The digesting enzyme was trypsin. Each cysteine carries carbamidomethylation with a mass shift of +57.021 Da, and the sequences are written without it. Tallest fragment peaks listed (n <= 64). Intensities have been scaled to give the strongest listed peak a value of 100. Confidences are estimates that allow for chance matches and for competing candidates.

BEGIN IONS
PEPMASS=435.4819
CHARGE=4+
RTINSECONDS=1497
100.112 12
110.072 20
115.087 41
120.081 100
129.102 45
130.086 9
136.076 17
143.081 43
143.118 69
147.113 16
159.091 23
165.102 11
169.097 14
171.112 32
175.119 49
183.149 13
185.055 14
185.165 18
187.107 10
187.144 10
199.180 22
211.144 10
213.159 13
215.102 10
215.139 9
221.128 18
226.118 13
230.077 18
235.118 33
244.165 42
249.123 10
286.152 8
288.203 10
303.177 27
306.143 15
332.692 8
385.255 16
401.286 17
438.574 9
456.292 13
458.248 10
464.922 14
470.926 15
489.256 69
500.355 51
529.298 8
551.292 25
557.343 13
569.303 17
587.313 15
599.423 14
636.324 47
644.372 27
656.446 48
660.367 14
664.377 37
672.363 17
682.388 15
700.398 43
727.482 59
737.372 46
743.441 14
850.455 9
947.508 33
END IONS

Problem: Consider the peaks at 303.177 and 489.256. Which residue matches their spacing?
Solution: The gap amounts to 186.079; the matching residue is tryptophan (W) at residue mass 186.079.

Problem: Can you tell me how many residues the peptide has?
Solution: 14 residues in total.

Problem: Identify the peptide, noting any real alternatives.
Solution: {"VDNPHTKPLTFWQR": "99%"}

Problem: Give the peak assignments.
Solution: imm H (110.072) | imm F (120.081) | imm W (159.091) | y1 (175.119) | a2 (187.107) | b2 (215.102) | y2-NH3 (286.152) | y2 (303.177) | y10+++ (438.574) | y11+++ (470.926) | y3 (489.256) | y8-H2O++ (529.298) | y4 (636.324) | y5 (737.372) | y6 (850.455) | y7 (947.508)

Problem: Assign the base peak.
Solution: The ion observed at m/z 120.081 is imm F. It represents the immonium ion of phenylalanine.

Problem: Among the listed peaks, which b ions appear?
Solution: b2.

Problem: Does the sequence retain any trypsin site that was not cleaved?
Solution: Missed sites: 0.

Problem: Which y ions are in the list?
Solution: y1, y2, y3, y4, y5, y6, y7, y10 and y11.